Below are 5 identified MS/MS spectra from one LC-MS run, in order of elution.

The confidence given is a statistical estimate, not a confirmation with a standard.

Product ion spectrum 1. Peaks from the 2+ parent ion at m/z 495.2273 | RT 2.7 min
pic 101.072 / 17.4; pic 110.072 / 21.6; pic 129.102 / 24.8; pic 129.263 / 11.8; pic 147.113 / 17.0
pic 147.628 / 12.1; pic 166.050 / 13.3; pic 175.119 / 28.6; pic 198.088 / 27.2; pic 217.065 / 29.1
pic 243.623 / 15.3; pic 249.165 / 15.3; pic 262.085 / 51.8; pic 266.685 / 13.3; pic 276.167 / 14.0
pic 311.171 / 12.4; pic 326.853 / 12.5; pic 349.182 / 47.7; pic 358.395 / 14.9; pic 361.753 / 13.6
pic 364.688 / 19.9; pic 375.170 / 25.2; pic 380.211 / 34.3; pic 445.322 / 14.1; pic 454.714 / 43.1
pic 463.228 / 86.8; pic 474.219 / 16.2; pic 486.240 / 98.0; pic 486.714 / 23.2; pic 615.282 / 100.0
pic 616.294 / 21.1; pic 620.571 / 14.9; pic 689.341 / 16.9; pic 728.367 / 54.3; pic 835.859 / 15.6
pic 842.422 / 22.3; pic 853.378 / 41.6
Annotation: 175.119 (y1 +R), 349.182 (y3 +SS), 486.240 (y4 +H), 243.623 (y4^2+), 615.282 (y5 +E), 728.367 (y6 +L), 364.688 (y6^2+), 262.085 (b2 +M[Oxidation]N), 375.170 (b3 +L), 198.088 (b2-64), 311.171 (b3-64), 463.228 (precursor-64^2+), 486.714 (precursor-17^2+), 110.072 (Imm-H)
Proposed peptide: M[Oxidation]NLEHSSR
Confidence: secure
Modifications: oxidation on M1; Error: +0.4 ppm; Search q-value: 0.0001; Stretches of unproven order: M1-N2

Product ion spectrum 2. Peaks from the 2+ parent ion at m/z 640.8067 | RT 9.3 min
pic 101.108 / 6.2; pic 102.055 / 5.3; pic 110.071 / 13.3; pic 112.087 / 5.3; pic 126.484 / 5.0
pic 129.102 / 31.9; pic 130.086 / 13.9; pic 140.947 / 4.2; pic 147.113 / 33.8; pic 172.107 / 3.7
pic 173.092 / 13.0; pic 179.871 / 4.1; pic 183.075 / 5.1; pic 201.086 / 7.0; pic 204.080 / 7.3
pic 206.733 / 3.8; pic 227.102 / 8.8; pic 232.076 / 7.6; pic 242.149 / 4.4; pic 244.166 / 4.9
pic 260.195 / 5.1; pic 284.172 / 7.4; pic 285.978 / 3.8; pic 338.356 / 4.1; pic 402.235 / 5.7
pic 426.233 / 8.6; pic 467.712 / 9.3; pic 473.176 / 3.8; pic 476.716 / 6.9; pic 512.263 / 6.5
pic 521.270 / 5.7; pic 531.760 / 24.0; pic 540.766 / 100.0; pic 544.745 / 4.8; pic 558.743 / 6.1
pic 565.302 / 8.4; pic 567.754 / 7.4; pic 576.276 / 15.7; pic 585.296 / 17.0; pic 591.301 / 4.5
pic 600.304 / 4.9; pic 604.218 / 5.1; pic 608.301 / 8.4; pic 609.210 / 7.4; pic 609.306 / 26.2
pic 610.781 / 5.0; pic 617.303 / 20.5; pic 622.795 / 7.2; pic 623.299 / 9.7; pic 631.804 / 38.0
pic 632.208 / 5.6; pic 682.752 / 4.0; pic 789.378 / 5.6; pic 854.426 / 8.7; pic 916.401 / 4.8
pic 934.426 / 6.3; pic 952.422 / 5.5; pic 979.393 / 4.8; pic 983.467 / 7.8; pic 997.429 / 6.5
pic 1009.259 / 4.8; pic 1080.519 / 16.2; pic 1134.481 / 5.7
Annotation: 147.113 (y1 +K), 284.172 (y2 +H), 512.263 (y4 +PM), 854.426 (y7 +GER), 983.467 (y8 +E), 1080.519 (y9 +P), 540.766 (y9^2+), 576.276 (y10^2+ +A), 201.086 (b2 +EA), 997.429 (b9), 1134.481 (b10 +H), 567.754 (b10^2+), 129.102 (y1-18), 130.086 (y1-17), 531.760 (y9-18^2+), 183.075 (b2-18), 558.743 (b10-18^2+), 102.055 (a1), 173.092 (a2), 631.804 (precursor-18^2+), 227.102 (internal PE), 101.108 (Imm-K), 110.071 (Imm-H), 112.087 (Imm-R-17)
Proposed peptide: EAPEGERPMHK
Confidence: secure
Modifications: none; Error: +0.7 ppm; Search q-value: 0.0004; Stretches of unproven order: G5-R7, P8-M9

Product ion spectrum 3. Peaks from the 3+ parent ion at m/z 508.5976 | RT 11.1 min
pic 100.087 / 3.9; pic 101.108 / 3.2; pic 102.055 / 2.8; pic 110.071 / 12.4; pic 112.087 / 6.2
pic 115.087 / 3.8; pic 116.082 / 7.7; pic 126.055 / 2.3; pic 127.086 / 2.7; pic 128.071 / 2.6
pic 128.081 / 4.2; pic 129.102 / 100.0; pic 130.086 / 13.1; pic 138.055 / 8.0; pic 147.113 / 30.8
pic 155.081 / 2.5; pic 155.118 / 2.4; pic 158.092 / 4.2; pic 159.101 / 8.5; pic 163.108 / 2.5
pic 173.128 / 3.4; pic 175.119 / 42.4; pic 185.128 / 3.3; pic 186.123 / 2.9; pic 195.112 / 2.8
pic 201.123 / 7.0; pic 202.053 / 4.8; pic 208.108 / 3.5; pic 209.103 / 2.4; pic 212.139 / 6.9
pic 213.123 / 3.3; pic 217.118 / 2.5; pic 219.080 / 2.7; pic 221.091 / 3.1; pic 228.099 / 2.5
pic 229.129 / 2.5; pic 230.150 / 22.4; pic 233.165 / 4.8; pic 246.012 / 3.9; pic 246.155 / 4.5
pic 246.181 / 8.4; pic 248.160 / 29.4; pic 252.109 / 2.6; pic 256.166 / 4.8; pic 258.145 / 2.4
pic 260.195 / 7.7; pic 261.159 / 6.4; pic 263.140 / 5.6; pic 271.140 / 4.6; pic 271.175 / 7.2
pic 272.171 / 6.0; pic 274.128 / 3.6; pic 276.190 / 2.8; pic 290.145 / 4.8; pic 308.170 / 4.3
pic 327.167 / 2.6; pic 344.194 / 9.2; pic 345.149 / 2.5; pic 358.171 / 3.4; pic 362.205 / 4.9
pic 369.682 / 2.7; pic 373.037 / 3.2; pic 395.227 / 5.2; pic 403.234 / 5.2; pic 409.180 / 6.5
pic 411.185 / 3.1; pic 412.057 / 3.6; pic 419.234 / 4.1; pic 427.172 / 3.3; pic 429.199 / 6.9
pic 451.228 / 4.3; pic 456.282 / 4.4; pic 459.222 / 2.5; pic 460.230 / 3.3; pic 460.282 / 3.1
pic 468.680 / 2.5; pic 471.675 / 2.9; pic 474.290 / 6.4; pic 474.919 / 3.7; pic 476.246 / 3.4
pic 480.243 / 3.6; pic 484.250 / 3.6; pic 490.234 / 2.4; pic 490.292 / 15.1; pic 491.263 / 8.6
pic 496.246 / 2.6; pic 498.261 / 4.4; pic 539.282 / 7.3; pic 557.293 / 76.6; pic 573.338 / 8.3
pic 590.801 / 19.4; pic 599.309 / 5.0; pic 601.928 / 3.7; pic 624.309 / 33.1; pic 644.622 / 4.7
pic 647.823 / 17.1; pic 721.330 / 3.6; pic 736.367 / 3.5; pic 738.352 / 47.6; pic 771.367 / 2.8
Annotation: 147.113 (y1 +K), 557.293 (y5), 590.801 (y11^2+), 647.823 (y12^2+ +N), 474.919 (y13^3+ +K), 230.150 (b2 +TK), 344.194 (b3 +N), 484.250 (b9^2+), 129.102 (y1-18), 130.086 (y1-17), 258.145 (y2-18), 539.282 (y5-18), 212.139 (b2-18), 213.123 (b2-17), 327.167 (b3-17), 411.185 (internal PPSE), 624.309 (internal PARPSD), 101.108 (Imm-K), 102.055 (Imm-E), 112.087 (Imm-R-17)
Proposed peptide: TKNPARPSDPPSEK
Confidence: probable
Modifications: none; Error: -2.0 ppm; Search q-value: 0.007; Stretches of unproven order: P4-D9, P10-E13

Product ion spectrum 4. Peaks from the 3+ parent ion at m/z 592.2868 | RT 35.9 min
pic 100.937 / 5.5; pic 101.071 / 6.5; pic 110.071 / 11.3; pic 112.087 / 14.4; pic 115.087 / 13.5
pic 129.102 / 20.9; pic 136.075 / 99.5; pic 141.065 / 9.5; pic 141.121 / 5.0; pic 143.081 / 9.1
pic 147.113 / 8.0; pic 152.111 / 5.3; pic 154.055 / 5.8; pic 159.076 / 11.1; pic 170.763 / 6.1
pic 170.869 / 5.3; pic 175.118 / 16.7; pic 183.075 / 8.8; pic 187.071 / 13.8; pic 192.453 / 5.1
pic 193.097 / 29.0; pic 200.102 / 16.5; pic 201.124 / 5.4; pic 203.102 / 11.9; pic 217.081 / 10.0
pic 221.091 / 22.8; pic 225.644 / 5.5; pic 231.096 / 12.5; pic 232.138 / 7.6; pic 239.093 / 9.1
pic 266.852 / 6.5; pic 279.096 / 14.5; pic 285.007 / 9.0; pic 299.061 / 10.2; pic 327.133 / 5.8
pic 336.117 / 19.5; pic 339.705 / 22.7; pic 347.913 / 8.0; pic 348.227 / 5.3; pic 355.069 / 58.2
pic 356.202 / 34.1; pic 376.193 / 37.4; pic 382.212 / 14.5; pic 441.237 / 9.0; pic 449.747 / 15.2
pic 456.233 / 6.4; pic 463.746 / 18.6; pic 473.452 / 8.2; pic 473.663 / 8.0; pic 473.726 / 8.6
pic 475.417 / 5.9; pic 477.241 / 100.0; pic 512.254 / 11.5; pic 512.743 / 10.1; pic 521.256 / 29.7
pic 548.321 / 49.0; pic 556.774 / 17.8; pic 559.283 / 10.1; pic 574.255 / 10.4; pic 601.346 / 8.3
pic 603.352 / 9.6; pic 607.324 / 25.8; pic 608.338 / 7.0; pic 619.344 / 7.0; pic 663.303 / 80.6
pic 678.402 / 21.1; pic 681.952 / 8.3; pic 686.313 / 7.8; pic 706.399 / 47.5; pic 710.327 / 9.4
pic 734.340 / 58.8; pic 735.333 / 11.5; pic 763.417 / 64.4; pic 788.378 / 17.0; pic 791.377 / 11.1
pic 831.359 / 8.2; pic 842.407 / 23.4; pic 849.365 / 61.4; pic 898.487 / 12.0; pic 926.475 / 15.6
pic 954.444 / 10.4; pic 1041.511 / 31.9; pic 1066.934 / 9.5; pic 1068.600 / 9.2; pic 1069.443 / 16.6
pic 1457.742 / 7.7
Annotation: 175.118 (y1 +R), 232.138 (y2 +G), 376.193 (y4 +GS), 477.241 (y5 +T), 663.303 (y7 +AD), 734.340 (y8 +A), 849.365 (y9 +D), 1069.443 (y11 +GY), 710.327 (y15^2+), 788.378 (y16^2+ +R), 200.102 (b2 +AQ), 356.202 (b3 +R), 607.324 (b6 +PPG), 706.399 (b7 +V), 763.417 (b8 +G), 382.212 (b8^2+), 926.475 (b9 +Y), 463.746 (b9^2+), 1041.511 (b10 +D), 521.256 (b10^2+), 556.774 (b11^2+ +A), 574.255 (y6-18), 831.359 (y9-18), 183.075 (b2-17), 512.254 (b10-18^2+), 512.743 (b10-17^2+), 678.402 (a7), 898.487 (a9), 115.087 (internal AA-28), 141.065 (internal TG-18), 143.081 (internal AA), 159.076 (internal TG), 187.071 (internal DA), 193.097 (internal GY-28), 217.081 (internal DT), 221.091 (internal GY), 279.096 (internal YD), 336.117 (internal GYD), 101.071 (Imm-Q), 112.087 (Imm-R-17), 136.075 (Imm-Y)
Proposed peptide: AQRPPGVGYDAADTGSGR
Confidence: secure
Modifications: none; Error: -0.5 ppm; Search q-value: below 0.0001; Stretches of unproven order: A1-Q2, P4-G6, A12-D13, G15-S16

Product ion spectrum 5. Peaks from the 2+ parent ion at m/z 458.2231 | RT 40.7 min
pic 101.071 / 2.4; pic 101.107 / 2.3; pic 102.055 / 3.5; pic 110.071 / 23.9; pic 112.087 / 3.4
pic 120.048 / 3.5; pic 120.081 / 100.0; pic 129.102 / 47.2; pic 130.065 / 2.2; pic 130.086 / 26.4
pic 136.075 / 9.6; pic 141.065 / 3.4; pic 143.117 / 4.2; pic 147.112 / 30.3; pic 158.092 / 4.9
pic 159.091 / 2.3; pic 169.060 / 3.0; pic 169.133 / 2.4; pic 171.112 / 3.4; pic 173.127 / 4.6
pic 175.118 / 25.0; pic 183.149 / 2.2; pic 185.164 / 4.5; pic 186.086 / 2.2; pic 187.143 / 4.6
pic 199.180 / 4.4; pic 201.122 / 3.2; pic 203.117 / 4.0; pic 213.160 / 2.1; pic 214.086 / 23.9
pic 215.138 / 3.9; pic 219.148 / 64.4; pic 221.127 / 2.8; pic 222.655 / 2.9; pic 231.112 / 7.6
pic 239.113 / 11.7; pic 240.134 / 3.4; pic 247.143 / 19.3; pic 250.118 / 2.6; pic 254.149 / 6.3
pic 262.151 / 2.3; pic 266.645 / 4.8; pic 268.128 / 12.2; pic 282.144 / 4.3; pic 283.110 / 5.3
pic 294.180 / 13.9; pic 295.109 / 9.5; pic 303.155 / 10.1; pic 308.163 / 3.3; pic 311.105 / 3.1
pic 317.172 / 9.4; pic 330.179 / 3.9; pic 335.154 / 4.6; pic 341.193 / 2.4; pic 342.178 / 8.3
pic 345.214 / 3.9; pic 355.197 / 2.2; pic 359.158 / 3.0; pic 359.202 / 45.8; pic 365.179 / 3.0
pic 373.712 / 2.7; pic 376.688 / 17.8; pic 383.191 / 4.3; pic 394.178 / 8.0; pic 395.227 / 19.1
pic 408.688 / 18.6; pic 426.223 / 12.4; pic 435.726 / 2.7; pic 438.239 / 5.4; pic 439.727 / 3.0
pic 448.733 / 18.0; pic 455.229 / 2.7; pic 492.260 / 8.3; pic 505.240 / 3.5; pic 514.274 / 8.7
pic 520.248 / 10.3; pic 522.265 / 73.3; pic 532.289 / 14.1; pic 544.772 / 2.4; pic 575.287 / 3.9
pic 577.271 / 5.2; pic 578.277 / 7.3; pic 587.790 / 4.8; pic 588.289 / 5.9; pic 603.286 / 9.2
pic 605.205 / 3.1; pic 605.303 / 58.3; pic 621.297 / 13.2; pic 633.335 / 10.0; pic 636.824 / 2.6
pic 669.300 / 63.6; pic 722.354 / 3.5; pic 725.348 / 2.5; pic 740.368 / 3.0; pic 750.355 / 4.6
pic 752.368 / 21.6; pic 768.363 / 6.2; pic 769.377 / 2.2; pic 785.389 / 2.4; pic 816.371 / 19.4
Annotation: 175.118 (y1 +R), 262.151 (y2 +S), 359.202 (y3 +P), 522.265 (y4 +Y), 669.300 (y5 +M[Oxidation]), 335.154 (y5^2+), 816.371 (y6 +F), 408.688 (y6^2+), 247.143 (b2 +VF), 394.178 (b3 +M[Oxidation]), 158.092 (y1-17), 341.193 (y3-18), 342.178 (y3-17), 505.240 (y4-17), 605.303 (y5-64), 303.155 (y5-64^2+), 752.368 (y6-64), 376.688 (y6-64^2+), 330.179 (b3-64), 219.148 (a2), 426.223 (precursor-64^2+), 283.110 (internal M[Oxidation]Y-28), 295.109 (internal FM[Oxidation]), 311.105 (internal M[Oxidation]Y), 112.087 (Imm-R-17), 120.081 (Imm-F), 136.075 (Imm-Y)
Proposed peptide: VFM[Oxidation]YPSR
Confidence: secure
Modifications: oxidation on M3; Error: -0.4 ppm; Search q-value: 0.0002; Stretches of unproven order: none

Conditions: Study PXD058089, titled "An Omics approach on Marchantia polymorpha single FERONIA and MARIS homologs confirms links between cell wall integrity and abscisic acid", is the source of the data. The sample is from Marchantia polymorpha. Digest: trypsin. Fragmentation: HCD; instrument: Q Exactive Plus.